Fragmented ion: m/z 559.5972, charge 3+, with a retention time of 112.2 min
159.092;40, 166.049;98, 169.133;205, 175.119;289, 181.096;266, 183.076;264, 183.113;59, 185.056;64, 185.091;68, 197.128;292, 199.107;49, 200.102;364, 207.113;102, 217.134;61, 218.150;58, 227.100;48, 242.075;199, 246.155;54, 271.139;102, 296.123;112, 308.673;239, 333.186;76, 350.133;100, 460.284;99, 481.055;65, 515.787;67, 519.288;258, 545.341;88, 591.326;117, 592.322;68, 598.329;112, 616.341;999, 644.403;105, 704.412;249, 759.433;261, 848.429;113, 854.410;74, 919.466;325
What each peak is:
ion	m/z
y1 +R	175.12
y2 +A	246.16
y3 +S	333.19
y5 +SV	519.29
y6 +P	616.34
y6(2+)	308.67
b2 +EP	227.10
y6-H2O	598.33
b3-H2O	296.12
a2	199.11
int SFD	350.13
Ranked matches:
1) EPSFDEQDLPSVSAR | fairly high, 90%
PTMs: none
Elemental formula: C71H109N19O28
Monoisotopic mass: 1675.7689 Da
Error: +0.5 ppm
Explained intensity: 38%
Bonds covered: 6 of 14
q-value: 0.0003
Source protein: Cell division protein ZipA (zipA, Q9I3I5)
Location: 67-81

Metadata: Source organism: Pseudomonas aeruginosa PAO1. Sample details: material: cells; medium: M9 minimal medium; time: 16 h (mid-log phase). Proteins were digested with trypsin. The mass spectrometer used for acquisition was Q Exactive.